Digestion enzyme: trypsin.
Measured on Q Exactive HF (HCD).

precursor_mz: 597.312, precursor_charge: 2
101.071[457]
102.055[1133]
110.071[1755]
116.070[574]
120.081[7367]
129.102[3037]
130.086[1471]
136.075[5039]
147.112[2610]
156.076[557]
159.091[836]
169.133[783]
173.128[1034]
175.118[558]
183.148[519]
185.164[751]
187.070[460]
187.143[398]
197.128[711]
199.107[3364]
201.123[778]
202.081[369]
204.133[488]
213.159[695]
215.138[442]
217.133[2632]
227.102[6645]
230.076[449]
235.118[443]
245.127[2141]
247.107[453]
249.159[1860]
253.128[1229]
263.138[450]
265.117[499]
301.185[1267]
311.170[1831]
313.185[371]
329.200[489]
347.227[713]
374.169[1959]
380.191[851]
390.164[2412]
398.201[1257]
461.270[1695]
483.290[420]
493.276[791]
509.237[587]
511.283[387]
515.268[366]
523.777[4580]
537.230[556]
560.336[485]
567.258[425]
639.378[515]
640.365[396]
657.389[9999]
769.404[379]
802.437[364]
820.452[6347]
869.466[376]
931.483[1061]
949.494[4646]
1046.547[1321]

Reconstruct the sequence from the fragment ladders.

Neutral precursor mass: 1192.609 Da, from m/z 597.312 at charge 2+.

y series, read from the C-terminus, beginning at water plus a proton (19.018):
y1 147.112: +128.094 = K
y3 347.227: +200.115 = a gap, perhaps L/I + S, or T + V
y4 461.270: +114.043 = N
y5 560.336: +99.066 = V
y6 657.389: +97.053 = P
y7 820.452: +163.063 = Y
y8 949.494: +129.042 = E
y9 1046.547: +97.053 = P
Final y -> MH+: 147.07 = F

Start at 1.007 (a proton) and follow the b series from the N-terminus:
b2 245.127: +244.120 = a gap, perhaps F + P, or L/I + M
b3 374.169: +129.042 = E
b4 537.230: +163.061 = Y

These steps get as far as FPEYPVN<200.115>K, leaving the gaps open.

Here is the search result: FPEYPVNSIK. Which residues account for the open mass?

200.115: SI, 200.116 by calculation
Total: 1192.613 Da calculated, 1192.609 Da from the precursor.

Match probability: 99%
Identified fragments: immonium E 102.06 | immonium F 120.08 | y1-H2O 129.10 | y1-NH3 130.09 | immonium Y 136.08 | y1 147.11 | internal PV-CO 169.13 | internal SI-CO 173.13 | internal PV 197.13 | internal PE-CO 199.11 | internal SI 201.12 | internal NS 202.08 | a2 217.13 | internal PE 227.10 | b2 245.13 | internal PVN 311.17 | y6++ 329.20 | y3 347.23 | b3 374.17 | internal PEY 390.16 | internal PVNS 398.20 | y4 461.27 | a4 509.24 | internal PVNSI 511.28 | y9-NH3++ 515.27 | y9++ 523.78 | b4 537.23 | y5 560.34 | y6-H2O 639.38 | y6-NH3 640.37 | y6 657.39 | y7-H2O 802.44 | y7 820.45 | y8-H2O 931.48 | y8 949.49 | y9 1046.55